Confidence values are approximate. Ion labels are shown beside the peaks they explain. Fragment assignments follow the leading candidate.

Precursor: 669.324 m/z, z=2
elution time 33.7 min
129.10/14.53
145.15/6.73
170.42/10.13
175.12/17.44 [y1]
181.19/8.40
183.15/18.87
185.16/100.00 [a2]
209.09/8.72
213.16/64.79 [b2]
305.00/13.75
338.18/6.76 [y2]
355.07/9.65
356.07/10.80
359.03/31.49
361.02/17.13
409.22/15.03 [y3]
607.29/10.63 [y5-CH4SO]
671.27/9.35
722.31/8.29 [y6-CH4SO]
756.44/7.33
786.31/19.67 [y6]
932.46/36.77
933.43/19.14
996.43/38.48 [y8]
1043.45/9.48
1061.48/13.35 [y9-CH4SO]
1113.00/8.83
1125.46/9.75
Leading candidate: VIEPIDM(ox)DAYR
Confidence in the match: 0.99
Could also be: none found
PTMs: oxidation on M7
Elemental formula: C58H92N14O20S
Share of listed intensity explained: 54%
Species: Mycobacterium tuberculosis
Order not fixed by the main ion series: V1-I2, P4-I5, D6-D8

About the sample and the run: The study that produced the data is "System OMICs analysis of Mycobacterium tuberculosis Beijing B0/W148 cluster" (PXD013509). The sample comes from Mycobacterium tuberculosis. For digestion, trypsin was used. The data come from Q Exactive.